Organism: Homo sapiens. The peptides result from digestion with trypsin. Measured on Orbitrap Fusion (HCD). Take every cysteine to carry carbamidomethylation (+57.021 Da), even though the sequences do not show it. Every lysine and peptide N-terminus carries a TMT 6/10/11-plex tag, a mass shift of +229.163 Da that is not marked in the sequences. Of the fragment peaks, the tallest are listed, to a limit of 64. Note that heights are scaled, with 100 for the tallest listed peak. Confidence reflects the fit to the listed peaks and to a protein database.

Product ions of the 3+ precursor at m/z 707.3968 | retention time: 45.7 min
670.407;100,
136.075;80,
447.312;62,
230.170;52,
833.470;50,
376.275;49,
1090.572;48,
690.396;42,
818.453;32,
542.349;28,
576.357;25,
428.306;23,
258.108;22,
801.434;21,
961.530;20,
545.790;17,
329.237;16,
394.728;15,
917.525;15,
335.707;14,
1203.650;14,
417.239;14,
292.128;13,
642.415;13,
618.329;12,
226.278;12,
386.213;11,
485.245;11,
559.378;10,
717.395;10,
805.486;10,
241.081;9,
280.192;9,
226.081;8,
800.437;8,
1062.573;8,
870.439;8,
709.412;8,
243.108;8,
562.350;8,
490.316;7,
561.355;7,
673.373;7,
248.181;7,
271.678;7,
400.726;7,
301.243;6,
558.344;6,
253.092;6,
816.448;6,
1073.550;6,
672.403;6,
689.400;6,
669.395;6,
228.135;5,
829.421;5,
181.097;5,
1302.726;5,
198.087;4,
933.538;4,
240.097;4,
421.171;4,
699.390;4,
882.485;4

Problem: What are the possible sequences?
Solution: VVNQYQELVQNEAK
Certainty: confident, 99%

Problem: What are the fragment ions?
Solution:
| m/z | ion |
|---|---|
| 136.075 | Imm-Y |
| 228.135 | VQ internal |
| 230.170 | whole tag |
| 240.097 | QE-H2O internal |
| 243.108 | NQ internal |
| 258.108 | QE internal |
| 292.128 | QY internal |
| 301.243 | a1 |
| 329.237 | b1 |
| 376.275 | y1 |
| 400.726 | y5-H2O(2+) |
| 421.171 | YQE internal |
| 428.306 | b2 |
| 447.312 | y2 |
| 542.349 | b3 |
| 558.344 | y3-H2O |
| 576.357 | y3 |
| 642.415 | a4 |
| 670.407 | b4 |
| 673.373 | y4-NH3 |
| 690.396 | y4 |
| 801.434 | y5-NH3 |
| 816.448 | b5-NH3 |
| 818.453 | y5 |
| 833.470 | b5 |
| 917.525 | y6 |
| 933.538 | a6 |
| 961.530 | b6 |
| 1062.573 | a7 |
| 1073.550 | b7-NH3 |
| 1090.572 | b7 |
| 1203.650 | b8 |
| 1302.726 | b9 |

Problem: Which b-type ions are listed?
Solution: b1, b2, b3, b4, b5, b6, b7, b8 and b9.

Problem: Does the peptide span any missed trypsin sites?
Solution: No missed sites.

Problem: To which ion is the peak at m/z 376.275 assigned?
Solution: The peak at m/z 376.275 is y1: the last residue (K), charge 1+.